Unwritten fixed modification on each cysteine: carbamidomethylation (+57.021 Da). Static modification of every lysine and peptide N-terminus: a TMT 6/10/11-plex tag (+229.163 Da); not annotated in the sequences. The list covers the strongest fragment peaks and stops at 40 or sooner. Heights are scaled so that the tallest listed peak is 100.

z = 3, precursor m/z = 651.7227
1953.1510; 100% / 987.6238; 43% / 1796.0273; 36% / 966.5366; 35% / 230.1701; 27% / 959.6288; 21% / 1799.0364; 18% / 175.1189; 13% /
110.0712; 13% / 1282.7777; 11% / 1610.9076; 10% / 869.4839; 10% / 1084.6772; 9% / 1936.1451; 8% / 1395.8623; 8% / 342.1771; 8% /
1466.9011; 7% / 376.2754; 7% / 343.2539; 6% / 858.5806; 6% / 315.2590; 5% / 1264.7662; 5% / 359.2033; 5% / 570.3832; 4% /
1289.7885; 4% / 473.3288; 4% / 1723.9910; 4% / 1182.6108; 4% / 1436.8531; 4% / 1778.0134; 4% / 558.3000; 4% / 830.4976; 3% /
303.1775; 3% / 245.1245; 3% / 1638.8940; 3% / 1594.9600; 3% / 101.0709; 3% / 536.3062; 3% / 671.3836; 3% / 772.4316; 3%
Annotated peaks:
y1 +R: 175.12
y3 +PS: 359.20
y5 +AQ: 558.30
y6 +L: 671.38
y7 +T: 772.43
y8 +P: 869.48
y9 +P: 966.54
y11 +SE: 1182.61
y13 +AK: 1610.91
b1 +I: 343.25
b4 +AKS: 858.58
b5 +E: 987.62
b6 +P: 1084.68
b8 +PT: 1282.78
b9 +L: 1395.86
b10 +A: 1466.90
b11 +Q: 1594.96
y2-NH3: 245.12
y3-NH3: 342.18
b8-H2O: 1264.77
a1: 315.26
a5: 959.63
parent: 1953.15
imm(Q): 101.07
intact tag: 230.17
Rank 1: IAKSEPPTLAQPSR, 99%
Error: +0.1 ppm; Explained intensity: 75%; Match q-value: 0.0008; Species: Homo sapiens; Observed mass: 1952.146 Da

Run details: The sample analysed here came from Homo sapiens. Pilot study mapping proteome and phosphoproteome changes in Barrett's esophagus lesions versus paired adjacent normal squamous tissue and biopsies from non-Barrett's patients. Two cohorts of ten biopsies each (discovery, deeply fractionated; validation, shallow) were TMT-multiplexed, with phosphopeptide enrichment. Conditions of this sample: material: esophageal biopsy; multiplexed: Barrett's esophagus, paired adjacent normal and non-Barrett's control biopsies. Digestion: trypsin. For these measurements the instrument was Q Exactive HF-X. Peaks come from MaxQuant's processed lists, in which most multiply charged fragments are given as 1+.